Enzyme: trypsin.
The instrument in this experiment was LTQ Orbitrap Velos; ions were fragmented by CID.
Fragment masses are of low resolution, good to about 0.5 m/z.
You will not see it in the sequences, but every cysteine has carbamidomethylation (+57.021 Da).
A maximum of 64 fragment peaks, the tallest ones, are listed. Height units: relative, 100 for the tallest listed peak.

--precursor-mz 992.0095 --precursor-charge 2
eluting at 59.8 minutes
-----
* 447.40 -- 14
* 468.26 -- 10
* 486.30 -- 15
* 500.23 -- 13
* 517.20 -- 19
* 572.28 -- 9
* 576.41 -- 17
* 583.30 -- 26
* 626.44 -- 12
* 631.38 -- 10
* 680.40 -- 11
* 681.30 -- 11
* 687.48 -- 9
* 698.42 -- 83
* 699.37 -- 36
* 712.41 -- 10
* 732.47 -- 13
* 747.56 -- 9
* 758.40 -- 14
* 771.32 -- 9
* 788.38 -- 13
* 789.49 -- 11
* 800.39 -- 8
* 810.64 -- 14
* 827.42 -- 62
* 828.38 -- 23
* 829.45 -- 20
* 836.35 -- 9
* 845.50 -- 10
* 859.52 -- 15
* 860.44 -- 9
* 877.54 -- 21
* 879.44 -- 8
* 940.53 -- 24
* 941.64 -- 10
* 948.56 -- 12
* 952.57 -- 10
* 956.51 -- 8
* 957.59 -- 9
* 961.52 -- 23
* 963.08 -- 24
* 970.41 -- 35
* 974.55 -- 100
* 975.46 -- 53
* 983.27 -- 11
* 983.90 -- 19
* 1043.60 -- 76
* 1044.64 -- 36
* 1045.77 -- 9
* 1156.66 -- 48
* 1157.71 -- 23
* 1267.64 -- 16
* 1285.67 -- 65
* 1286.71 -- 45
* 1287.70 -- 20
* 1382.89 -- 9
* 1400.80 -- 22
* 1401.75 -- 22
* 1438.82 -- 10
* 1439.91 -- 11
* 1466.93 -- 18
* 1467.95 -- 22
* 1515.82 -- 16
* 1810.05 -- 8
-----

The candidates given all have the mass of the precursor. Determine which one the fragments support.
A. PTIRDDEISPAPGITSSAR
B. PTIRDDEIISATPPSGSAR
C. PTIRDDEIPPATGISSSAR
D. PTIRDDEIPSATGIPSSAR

Option D. b and y ions matched in the spectrum: 15 for A, 12 for B, 12 for C and 17 for D.

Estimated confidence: 0.99
Annotated peaks: 517.20 (y5); 687.48 (y7 +GI); 788.38 (y8 +T); 859.52 (y9 +A); 1043.60 (y11 +PS); 1156.66 (y12 +I); 1285.67 (y13 +E); 1400.80 (y14 +D); 1515.82 (y15 +D); 758.40 (y15++); 836.35 (y16++ +R); 468.26 (b4); 583.30 (b5 +D); 698.42 (b6 +D); 827.42 (b7 +E); 940.53 (b8 +I); 500.23 (y5-NH3); 680.40 (b6-H2O); 1438.82 (a14); 983.27 (prec-H2O++); 699.37 (b6 isotope); 828.38 (b7 isotope); 860.44 (y9 isotope); 941.64 (b8 isotope); 1044.64 (y11 isotope); 1157.71 (y12 isotope); 1286.71 (y13 isotope); 1401.75 (y14 isotope)